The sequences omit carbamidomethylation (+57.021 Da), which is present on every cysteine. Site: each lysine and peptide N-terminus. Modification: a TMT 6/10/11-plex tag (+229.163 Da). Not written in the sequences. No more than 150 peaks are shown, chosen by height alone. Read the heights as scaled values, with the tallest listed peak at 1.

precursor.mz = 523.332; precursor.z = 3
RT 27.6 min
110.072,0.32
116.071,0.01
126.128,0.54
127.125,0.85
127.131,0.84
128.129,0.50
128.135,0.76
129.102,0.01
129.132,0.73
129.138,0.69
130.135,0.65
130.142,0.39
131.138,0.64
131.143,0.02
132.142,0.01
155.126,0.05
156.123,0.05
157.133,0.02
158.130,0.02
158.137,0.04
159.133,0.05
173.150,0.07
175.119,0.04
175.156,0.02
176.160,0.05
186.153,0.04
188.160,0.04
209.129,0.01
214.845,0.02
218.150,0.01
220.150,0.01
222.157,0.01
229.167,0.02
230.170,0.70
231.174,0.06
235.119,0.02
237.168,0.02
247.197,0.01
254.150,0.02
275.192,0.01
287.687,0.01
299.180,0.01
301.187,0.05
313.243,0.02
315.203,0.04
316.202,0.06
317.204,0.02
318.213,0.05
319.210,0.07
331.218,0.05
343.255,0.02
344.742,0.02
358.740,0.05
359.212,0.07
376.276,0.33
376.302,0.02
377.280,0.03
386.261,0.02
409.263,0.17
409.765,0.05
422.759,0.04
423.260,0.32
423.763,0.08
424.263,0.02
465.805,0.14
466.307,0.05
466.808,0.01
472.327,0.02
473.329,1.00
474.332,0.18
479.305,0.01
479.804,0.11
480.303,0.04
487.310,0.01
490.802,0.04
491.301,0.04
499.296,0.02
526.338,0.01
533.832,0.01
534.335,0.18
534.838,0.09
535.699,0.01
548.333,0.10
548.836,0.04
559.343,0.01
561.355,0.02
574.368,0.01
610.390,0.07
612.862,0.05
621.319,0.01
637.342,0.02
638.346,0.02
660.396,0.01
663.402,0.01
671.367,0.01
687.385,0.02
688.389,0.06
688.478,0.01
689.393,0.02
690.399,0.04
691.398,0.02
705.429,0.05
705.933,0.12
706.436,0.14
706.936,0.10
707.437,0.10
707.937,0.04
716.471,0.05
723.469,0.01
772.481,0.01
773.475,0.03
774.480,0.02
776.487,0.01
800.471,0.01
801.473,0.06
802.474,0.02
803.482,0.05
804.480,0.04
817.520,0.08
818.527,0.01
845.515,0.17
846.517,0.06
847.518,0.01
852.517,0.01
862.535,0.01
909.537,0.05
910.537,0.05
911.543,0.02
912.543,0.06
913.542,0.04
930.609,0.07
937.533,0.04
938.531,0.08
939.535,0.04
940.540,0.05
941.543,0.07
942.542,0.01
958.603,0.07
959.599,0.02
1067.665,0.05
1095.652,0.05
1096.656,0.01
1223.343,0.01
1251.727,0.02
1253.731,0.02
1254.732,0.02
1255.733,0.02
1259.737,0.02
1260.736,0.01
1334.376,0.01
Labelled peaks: 110.07 -> H immonium, 126.13 -> reporter, 127.13 -> reporter, 127.13 -> reporter, 128.13 -> reporter, 128.14 -> reporter, 129.13 -> reporter, 129.14 -> reporter, 130.14 -> reporter, 130.14 -> reporter, 131.14 -> reporter, 131.14 -> reporter, 132.14 -> reporter iso1, 230.17 -> cleaved tag, 231.17 -> cleaved tag iso1, 235.12 -> internal HP, 237.17 -> y2++, 331.22 -> a1, 358.74 -> b2++, 359.21 -> b1, 376.28 -> y1, 377.28 -> y1 iso1, 423.26 -> b3++, 423.76 -> b3++ iso1, 424.26 -> b3++ iso2, 473.33 -> y2, 474.33 -> y2 iso1, 479.80 -> b4++, 480.30 -> b4++ iso1, 487.31 -> internal KE, 548.33 -> b5++, 548.84 -> b5++ iso1, 610.39 -> y3, 688.48 -> a2, 716.47 -> b2, 723.47 -> y4, 817.52 -> a3, 818.53 -> a3 iso1, 845.52 -> b3, 846.52 -> b3 iso1, 847.52 -> b3 iso2, 852.52 -> y5, 930.61 -> a4, 958.60 -> b4, 959.60 -> b4 iso1, 1067.67 -> a5, 1095.65 -> b5, 1096.66 -> b5 iso1
Best match: EKELHPK
Confidence in the match: 99%
Lower-ranked matches: -
Explained intensity: 74%
Backbone bonds with an ion: 6 of 6
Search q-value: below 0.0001
Observed mass: 1566.974 Da

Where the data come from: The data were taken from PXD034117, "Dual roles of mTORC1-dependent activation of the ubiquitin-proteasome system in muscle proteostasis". Origin (species): Mus musculus. Sample details: material: skeletal muscle. Enzyme: trypsin. Analysis was carried out on Q Exactive HF.